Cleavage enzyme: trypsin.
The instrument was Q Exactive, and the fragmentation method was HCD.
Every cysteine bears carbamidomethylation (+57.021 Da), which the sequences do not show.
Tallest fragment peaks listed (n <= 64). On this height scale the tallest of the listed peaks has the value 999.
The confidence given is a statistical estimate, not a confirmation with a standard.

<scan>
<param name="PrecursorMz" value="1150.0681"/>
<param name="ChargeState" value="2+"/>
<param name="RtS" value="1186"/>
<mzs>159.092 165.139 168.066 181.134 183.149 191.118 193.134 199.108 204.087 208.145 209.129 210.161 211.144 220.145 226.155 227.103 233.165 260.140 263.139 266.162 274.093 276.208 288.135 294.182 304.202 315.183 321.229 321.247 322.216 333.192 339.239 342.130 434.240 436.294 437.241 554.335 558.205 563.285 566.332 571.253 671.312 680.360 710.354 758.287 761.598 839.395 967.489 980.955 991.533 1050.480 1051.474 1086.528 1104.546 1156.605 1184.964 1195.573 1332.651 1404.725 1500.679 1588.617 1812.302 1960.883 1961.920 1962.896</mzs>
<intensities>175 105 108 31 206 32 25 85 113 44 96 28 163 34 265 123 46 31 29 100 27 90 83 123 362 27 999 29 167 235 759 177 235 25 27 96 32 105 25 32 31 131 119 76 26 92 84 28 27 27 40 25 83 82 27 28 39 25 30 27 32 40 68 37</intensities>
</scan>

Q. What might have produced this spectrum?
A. KPLPEDSEAEVHKEFETWK
ID confidence: very high
Next best: none in contention

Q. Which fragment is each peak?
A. {"321.23": "b3-18", "339.24": "b3", "226.16": "b2", "434.24": "y3", "333.19": "y2", "183.15": "int(PL-28)", "342.13": "int(PED)", "159.09": "Imm-W", "322.22": "b3-17", "211.14": "int(PL)", "680.36": "b6", "227.10": "int(PE)", "710.35": "y5", "563.29": "y4", "266.16": "int(HK)", "209.13": "b2-17", "839.40": "y6", "199.11": "int(PE-28)", "967.49": "b9", "288.14": "int(TW)", "1104.55": "y8", "208.15": "b2-18", "1960.88": "y16", "1332.65": "b12", "558.21": "int(PEDSE)", "260.14": "int(TW-28)", "980.96": "y16^2", "1195.57": "b11", "437.24": "int(PLPE)", "315.18": "y2-18", "436.29": "b4", "1086.53": "y8-18"}

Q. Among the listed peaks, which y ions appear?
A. y2, y3, y4, y5, y6, y8 and y16.

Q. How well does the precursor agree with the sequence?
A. Theoretical m/z = 1150.0657, thus error = +2.1 ppm.

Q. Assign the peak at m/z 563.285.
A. mz=563.285; ion=y4; description=the last 4 residues (ETWK), charge 1+

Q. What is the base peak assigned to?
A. That's b3-18 at m/z 321.229, in other words the first 3 residues (KPL), charge 1+ after loss of water.